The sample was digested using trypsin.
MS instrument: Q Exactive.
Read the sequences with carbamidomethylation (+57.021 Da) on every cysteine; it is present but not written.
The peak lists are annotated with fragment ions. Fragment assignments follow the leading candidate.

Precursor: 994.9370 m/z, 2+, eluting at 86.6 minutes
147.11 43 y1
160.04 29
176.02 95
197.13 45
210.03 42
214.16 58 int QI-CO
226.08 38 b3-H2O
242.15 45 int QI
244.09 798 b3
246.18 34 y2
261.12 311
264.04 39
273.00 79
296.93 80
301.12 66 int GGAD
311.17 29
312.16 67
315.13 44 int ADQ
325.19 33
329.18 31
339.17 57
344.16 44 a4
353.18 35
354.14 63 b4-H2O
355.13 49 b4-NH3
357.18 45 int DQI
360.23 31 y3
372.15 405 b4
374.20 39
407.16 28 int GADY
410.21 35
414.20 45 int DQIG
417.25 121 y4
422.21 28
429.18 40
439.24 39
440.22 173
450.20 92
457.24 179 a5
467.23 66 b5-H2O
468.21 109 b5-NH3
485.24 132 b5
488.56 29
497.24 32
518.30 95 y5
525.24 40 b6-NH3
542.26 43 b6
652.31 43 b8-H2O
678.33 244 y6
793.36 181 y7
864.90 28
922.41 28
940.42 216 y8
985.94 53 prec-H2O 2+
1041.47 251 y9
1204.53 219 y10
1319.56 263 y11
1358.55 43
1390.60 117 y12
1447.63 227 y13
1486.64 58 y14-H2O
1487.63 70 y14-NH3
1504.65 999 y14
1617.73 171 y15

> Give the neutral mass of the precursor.
1987.859 Da, where the mass equals 2 times (m/z − 1.00728).

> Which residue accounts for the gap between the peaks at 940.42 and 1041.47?
The peaks are 101.05 apart, matching threonine (T) with residue mass 101.05.

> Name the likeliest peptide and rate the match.
GADQIGGADYTFDCTGNVK [firm, 99%]

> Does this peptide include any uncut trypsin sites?
No, none.

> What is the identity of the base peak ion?
The ion y14 accounts for m/z 1504.65: the last 14 residues (GGADYTFDCTGNVK), charge 1+.

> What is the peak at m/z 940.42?
What appears at m/z 940.42 is y8, namely the last 8 residues (FDCTGNVK), charge 1+.

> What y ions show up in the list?
y1, y2, y3, y4, y5, y6, y7, y8, y9, y10, y11, y12, y13, y14 and y15.